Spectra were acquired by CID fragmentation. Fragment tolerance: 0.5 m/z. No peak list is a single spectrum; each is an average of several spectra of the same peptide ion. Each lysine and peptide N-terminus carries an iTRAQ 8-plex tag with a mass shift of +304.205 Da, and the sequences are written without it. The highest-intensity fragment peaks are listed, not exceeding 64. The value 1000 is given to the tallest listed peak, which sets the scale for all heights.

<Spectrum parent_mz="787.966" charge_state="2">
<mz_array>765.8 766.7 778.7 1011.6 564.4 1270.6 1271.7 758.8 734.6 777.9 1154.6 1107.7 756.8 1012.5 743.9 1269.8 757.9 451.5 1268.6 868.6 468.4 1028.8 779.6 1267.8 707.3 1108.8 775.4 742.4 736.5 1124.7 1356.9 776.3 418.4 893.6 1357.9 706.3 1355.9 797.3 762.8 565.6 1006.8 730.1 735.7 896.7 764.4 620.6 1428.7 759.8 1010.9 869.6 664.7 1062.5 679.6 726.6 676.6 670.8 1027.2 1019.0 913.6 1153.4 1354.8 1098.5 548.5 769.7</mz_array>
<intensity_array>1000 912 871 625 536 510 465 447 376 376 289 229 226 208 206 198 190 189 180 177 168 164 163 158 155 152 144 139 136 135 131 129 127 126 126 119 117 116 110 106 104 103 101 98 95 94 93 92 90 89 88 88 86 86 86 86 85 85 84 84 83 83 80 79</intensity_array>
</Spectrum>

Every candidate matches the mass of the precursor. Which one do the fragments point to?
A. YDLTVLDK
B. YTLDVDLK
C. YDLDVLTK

Answer: B
Totals of matched b and y ions: 8 for A, 12 for B and 5 for C.

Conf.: 0.99
Interpreted peaks:
* 451.5 = y1
* 564.4 = y2
* 679.6 = y3
* 778.7 = y4
* 893.6 = y5
* 1006.8 = y6
* 1107.7 = y7
* 468.4 = b1
* 797.3 = b4
* 896.7 = b5
* 1011.6 = b6
* 1124.7 = b7
* 769.7 = a4
* 565.6 = y2 M+1
* 779.6 = y4 M+1
* 1012.5 = b6 M+1
* 1108.8 = y7 M+1